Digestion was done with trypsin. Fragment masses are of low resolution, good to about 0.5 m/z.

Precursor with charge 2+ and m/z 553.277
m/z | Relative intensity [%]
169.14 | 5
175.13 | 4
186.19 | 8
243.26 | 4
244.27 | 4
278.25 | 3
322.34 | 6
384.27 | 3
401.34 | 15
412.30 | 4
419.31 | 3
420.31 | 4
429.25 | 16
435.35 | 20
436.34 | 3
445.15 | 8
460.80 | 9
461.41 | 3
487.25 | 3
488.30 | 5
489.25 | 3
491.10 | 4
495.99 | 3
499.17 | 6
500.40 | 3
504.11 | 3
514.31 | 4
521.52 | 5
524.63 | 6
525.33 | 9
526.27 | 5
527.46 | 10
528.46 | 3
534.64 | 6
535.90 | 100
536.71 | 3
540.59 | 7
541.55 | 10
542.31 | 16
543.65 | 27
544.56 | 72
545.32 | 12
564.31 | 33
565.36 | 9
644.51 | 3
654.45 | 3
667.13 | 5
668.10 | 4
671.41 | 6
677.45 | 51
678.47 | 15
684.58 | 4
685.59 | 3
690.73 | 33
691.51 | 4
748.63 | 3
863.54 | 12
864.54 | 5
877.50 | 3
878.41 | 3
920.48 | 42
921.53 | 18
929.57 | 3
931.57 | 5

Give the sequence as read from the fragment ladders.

In neutral form, the 2+ precursor at m/z 553.277 has a mass of 1104.539 Da.

y ladder as read from the C-terminus, with water plus a proton (19.018) as the base:
y1 175.13: +156.11 = R
y2 322.34: +147.21 = perhaps F, or M(+15.99)
y3 435.35: +113.01 = L/I
y4 564.31: +128.96 = E
y5 677.45: +113.14 = L/I
y6 863.54: +186.09 = W
y7 920.48: +56.94 = G
MH+ - last y ion: 185.07 = perhaps A + N, or G + K/Q (order unknown)

b series (read from the N-terminus; start 1.007, a proton):
b2 186.19: +185.18 = perhaps A + N, or G + K/Q (order unknown)
b3 243.26: +57.07 = G
b4 429.25: +185.99 = W
b5 542.31: +113.06 = L/I
b6 671.41: +129.10 = E
b8 931.57: +260.16 = perhaps E + M, or F + L/I, or L/I + M(+15.99), or P + Y (order unknown)
Interval from the last b ion to the full peptide (MH+ less H2O): 155.97 = R

Partial sequence: <185.18>GWLEL<147.21>R. L = Leu or Ile.

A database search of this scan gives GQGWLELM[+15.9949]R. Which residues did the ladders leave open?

The gap of 185.18 is GQ, calculated 185.080.
The gap of 147.21 is M[+15.9949], calculated 147.035.
Calculated mass 1104.539 Da; observed 1104.539 Da.

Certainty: 99%
Peak labels:
- y1, 175.13
- y2, 322.34
- y3, 435.35
- y4, 564.31
- y5, 677.45
- y6, 863.54
- y7, 920.48
- y7(2+), 460.80
- b2, 186.19
- b3, 243.26
- b4, 429.25
- b5, 542.31
- b6, 671.41
- b8, 931.57
- b2-NH3, 169.14
- b4-NH3, 412.30
- b5-NH3, 525.33
- b6-NH3, 654.45
- a5, 514.31
- precursor-H2O(2+), 544.56
- y3+i, 436.34
- y4+i, 565.36
- y5+i, 678.47
- y6+i, 864.54
- y7+i, 921.53